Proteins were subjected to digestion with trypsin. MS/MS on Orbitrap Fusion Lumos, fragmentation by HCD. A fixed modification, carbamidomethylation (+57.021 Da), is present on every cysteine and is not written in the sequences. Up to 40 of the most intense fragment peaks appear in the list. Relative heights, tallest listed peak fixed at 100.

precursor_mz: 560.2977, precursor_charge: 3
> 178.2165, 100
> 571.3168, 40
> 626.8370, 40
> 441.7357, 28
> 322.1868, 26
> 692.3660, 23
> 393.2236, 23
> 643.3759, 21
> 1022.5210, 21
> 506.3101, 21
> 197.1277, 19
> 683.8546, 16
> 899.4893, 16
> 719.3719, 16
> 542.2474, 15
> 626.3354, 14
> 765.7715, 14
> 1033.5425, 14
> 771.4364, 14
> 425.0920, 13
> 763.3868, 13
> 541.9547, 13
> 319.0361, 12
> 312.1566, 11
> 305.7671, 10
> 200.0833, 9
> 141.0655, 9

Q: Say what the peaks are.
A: y2 (322.1868); y3 (393.2236); y4 (506.3101); y5 (643.3759); y6 (771.4364); y7 (899.4893); y8^2 (571.3168); y10^2 (692.3660); y5-NH3 (626.3354); y7-NH3^2 (441.7357); y9-NH3^2 (626.8370); y10-NH3^2 (683.8546); y11-NH3^2 (719.3719); b6-NH3 (763.3868); a2 (197.1277)

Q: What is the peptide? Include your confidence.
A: [Gln->pyro-Glu]-QLANQK[GG]QQHLAFR
Confidence: almost certain
Other possibilities: none close

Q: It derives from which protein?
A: Pre-rRNA-processing protein TSR1 homolog (TSR1, Q2NL82), residues 235 to 247.